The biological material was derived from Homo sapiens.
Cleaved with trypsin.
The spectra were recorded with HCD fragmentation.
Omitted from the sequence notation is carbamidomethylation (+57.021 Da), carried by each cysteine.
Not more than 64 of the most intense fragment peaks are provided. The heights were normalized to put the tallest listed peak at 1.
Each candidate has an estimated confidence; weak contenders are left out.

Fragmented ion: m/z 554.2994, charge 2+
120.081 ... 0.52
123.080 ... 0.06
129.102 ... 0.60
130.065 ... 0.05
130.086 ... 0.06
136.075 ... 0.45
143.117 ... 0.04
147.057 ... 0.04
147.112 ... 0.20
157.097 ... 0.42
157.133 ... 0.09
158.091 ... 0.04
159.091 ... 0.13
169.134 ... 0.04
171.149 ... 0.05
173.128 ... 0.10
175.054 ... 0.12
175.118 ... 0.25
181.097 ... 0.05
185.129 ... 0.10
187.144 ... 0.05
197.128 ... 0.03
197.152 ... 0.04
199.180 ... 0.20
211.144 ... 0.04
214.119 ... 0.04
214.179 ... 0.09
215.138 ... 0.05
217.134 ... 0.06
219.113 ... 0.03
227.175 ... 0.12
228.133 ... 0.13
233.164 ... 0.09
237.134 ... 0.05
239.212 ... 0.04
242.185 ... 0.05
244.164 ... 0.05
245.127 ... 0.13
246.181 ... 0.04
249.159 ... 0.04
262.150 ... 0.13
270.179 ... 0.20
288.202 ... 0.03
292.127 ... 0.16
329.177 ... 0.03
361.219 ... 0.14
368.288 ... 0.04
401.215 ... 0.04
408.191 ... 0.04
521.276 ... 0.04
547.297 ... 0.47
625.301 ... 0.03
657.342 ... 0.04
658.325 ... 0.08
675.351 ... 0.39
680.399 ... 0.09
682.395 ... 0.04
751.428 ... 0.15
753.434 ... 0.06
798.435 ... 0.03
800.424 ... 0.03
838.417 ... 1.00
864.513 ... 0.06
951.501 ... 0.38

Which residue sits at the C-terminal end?
It is arginine (R).

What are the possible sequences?
(carb)-LIYQWVSR
P(correct): 0.99
Other candidates: none close

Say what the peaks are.
y1 175.12
y2 262.15
y3 361.22
y4 547.30
y5 675.35
y6 838.42
y7 951.50
b1 157.10
b2 270.18
y1-NH3 158.09
y2-NH3 245.13
y5-H2O 657.34
y5-NH3 658.33
y5-H2O++ 329.18
a1 129.10
a2 242.19
int YQ 292.13
imm. Y 136.08
imm. W 159.09